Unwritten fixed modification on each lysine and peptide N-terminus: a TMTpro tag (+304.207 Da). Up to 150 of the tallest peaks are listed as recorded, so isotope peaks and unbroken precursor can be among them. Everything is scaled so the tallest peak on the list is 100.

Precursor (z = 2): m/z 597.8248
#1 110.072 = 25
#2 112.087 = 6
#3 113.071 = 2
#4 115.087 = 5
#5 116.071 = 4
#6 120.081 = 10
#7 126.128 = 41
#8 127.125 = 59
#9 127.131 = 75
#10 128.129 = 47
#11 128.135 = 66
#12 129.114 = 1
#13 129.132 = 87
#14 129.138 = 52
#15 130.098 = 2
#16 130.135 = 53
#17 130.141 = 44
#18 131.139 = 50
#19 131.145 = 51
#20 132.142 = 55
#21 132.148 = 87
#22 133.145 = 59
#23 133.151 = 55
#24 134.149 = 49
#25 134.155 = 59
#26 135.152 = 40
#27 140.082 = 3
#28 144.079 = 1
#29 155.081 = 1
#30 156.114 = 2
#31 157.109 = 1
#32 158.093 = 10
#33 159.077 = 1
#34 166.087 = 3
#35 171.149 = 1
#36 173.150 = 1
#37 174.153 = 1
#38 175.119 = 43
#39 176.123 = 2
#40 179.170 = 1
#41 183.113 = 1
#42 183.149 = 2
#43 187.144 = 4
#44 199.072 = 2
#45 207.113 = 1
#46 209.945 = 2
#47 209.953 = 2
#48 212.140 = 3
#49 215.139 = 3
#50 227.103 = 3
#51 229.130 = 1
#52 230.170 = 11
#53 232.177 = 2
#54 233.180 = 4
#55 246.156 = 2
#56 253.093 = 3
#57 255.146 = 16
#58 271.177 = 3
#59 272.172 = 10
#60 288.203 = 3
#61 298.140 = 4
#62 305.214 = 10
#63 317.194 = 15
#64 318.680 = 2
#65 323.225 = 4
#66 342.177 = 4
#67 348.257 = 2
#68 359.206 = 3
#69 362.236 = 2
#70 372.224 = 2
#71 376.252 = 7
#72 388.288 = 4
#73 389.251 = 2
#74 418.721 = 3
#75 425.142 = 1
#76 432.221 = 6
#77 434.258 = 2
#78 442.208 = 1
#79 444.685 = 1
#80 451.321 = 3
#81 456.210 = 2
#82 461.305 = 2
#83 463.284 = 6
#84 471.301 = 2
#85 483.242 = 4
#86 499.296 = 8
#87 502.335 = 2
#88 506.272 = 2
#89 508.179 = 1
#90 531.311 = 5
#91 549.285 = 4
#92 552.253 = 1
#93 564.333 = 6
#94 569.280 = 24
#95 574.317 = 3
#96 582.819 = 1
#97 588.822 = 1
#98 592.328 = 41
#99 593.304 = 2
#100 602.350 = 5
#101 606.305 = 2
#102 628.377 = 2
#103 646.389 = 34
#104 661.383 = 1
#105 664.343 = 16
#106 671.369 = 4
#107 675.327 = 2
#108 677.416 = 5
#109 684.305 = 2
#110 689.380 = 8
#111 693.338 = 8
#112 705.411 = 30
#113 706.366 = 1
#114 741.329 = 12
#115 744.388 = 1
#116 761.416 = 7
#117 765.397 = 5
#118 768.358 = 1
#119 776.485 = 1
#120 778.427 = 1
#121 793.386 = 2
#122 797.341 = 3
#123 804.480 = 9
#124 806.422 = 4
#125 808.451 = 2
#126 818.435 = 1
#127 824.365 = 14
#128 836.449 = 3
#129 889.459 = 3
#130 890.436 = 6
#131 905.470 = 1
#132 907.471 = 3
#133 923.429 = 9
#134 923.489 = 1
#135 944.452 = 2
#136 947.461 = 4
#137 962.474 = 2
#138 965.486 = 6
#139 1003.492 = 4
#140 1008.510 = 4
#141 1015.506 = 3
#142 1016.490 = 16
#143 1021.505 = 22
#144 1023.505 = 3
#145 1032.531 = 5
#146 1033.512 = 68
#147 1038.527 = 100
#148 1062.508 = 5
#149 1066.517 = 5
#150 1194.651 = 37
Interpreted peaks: 175.12 y1, 272.17 y2, 359.21 y3, 506.27 y4, 593.30 y5, 664.34 y6, 793.39 y7, 531.31 b2, 602.35 b3, 689.38 b4, 836.45 b5, 923.49 b6, 157.11 y1-H2O, 158.09 y1-NH3, 255.15 y2-NH3, 342.18 y3-NH3, 671.37 b4-H2O, 818.44 b5-H2O, 905.47 b6-H2O, 661.38 a4, 808.45 a5, 588.82 precursor-H2O 2+, 1194.65 precursor, 112.09 immonium R-NH3, 120.08 immonium F, 129.11 immonium R, 305.21 cleaved tag, 126.13 tag reporter, 127.13 tag reporter, 127.13 tag reporter, 128.13 tag reporter, 128.14 tag reporter, 129.13 tag reporter, 129.14 tag reporter, 130.14 tag reporter, 130.14 tag reporter, 131.14 tag reporter, 131.15 tag reporter, 132.14 tag reporter, 132.15 tag reporter, 133.15 tag reporter, 133.15 tag reporter, 134.15 tag reporter, 134.16 tag reporter, 135.15 tag reporter, 176.12 y1 isotope
Shortlist:
1. PEASFSPR (confidence 99%)
Calculated monoisotopic mass: 1193.6365 Da
Precursor mass error: -1.2 ppm
Share of listed intensity explained: 64%
Cleavages seen: 7 of 7
Organism: Homo sapiens
Neutral mass: 1193.635 Da
Order not shown by the fragments: none

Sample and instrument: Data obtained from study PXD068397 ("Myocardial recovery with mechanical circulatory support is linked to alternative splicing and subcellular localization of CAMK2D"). The sample derives from Homo sapiens. The peptides come from proteins digested with trypsin. Recorded on Q Exactive HF-X. The peak lists were processed by MaxQuant, which moves fragments of known charge to their 1+ m/z.